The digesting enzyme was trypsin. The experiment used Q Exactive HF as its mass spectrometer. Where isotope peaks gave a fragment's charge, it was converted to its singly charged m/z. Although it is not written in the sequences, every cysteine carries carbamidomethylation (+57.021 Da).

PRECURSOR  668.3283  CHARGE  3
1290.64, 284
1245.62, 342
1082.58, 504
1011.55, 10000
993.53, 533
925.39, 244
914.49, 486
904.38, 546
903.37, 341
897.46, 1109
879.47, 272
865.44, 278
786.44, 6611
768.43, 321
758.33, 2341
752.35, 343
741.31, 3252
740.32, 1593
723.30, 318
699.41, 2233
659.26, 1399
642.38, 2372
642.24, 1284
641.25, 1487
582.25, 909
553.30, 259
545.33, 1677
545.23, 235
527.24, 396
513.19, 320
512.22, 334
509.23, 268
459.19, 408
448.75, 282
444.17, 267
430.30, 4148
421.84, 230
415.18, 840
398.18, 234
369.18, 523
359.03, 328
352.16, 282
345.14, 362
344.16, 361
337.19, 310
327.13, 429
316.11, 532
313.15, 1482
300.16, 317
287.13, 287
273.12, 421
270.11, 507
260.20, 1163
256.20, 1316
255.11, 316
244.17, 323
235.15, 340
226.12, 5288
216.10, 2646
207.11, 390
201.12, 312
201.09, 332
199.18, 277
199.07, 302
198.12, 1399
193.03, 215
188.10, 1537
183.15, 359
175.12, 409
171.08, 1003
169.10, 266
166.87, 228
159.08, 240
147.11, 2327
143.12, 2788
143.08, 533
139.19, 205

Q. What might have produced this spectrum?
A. NTGADAEVYAPQSGPN[+0.9840]GLIK
Conf.: near certain, 99%
Also possible: none

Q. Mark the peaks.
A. 147.11 [y1], 159.08 [int(TG)], 169.10 [int(AP)], 188.10 [a2], 198.12 [int(PQ-CO)], 199.07 [b2-NH3], 201.09 [int(AE)], 216.10 [b2], 226.12 [int(PQ)], 255.11 [b3-H2O], 260.20 [y2], 270.11 [int(GPN[+0.9840])], 273.12 [b3], 300.16 [int(AEV)], 313.15 [int(PQS)], 316.11 [int(DAE)], 327.13 [b4-NH3], 344.16 [b4], 345.14 [int(TGAD)], 415.18 [int(DAEV)], 430.30 [y4], 448.75 [y9-H2O(2+)], 459.19 [b5], 513.19 [b6-NH3], 545.33 [y5], 582.25 [int(PQSGPN[+0.9840])], 641.25 [b7-H2O], 642.24 [b7-NH3], 642.38 [y6], 659.26 [b7], 699.41 [y7], 740.32 [b8-H2O], 741.31 [b8-NH3], 758.33 [b8], 768.43 [y8-H2O], 786.44 [y8], 897.46 [y9-NH3], 904.38 [b9-NH3], 914.49 [y9], 993.53 [y10-H2O], 1011.55 [y10], 1082.58 [y11]

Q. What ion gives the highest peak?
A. That peak, m/z 1011.55, is y10: the last 10 residues (PQSGPNGLIK), charge 1+.

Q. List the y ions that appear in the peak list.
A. y1, y2, y4, y5, y6, y7, y8, y9, y10 and y11.

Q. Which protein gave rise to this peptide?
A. Uricase (BJF96_g1871, A0A2J8EDF5), residues 268 to 287.